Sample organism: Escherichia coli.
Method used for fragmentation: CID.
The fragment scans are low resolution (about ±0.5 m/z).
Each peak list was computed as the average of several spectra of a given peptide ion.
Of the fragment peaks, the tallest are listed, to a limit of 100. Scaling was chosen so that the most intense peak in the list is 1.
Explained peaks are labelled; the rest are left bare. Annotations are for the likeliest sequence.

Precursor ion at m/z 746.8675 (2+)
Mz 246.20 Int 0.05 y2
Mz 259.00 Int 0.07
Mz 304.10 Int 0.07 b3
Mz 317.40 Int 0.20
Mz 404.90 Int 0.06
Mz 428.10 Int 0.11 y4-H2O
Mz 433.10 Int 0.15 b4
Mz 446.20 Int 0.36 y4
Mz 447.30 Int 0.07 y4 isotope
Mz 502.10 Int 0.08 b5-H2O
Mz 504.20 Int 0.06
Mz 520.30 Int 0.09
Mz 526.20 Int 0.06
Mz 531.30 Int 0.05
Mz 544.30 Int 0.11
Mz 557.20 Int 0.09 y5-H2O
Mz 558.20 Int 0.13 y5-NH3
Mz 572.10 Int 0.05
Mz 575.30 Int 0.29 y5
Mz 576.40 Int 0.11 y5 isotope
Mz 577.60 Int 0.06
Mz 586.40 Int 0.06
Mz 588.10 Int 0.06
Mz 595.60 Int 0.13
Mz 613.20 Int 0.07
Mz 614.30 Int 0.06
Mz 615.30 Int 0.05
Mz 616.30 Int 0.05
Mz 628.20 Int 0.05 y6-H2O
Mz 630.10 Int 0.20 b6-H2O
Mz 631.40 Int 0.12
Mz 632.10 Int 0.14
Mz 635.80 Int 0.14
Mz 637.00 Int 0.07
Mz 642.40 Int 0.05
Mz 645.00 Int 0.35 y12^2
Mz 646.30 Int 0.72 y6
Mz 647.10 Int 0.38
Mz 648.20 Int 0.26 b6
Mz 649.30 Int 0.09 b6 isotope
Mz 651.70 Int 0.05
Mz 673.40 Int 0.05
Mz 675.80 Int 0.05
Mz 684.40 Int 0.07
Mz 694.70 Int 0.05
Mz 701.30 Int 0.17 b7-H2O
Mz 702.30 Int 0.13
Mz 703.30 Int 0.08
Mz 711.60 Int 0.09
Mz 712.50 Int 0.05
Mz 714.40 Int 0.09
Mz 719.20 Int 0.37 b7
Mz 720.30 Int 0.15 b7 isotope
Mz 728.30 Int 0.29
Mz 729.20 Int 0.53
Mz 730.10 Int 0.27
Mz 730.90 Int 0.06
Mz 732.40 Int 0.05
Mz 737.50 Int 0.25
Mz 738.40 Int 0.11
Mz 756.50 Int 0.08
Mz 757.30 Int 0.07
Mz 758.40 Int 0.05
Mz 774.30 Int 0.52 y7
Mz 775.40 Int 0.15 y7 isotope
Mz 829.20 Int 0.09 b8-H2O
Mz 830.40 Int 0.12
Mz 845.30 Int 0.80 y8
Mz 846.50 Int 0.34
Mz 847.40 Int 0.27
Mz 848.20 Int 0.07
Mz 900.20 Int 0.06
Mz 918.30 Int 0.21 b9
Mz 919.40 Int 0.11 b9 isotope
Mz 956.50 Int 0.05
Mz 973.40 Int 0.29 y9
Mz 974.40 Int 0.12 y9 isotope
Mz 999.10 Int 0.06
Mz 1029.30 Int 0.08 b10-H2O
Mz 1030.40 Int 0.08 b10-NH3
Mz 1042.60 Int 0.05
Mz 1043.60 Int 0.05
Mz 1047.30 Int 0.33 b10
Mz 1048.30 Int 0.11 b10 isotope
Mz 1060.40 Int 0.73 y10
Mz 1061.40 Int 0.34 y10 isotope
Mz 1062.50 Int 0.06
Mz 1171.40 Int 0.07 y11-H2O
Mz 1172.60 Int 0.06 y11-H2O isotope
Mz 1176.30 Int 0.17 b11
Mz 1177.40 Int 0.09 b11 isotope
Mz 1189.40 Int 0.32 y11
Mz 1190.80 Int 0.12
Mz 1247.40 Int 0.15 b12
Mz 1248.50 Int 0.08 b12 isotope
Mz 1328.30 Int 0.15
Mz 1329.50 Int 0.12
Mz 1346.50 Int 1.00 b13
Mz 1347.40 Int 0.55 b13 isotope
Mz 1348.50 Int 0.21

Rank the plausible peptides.
GFVESQAQAEEAVK
Probability: 99%
Alternative assignments: nothing close

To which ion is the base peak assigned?
Peak at m/z 1346.50, assigned b13: the first 13 residues (GFVESQAQAEEAV), charge 1+.

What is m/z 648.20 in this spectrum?
The ion at m/z 648.20 is b6, corresponding to the first 6 residues (GFVESQ), charge 1+.

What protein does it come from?
Osmotically-inducible protein Y (osmY, P0AFH8), residues 91 to 104.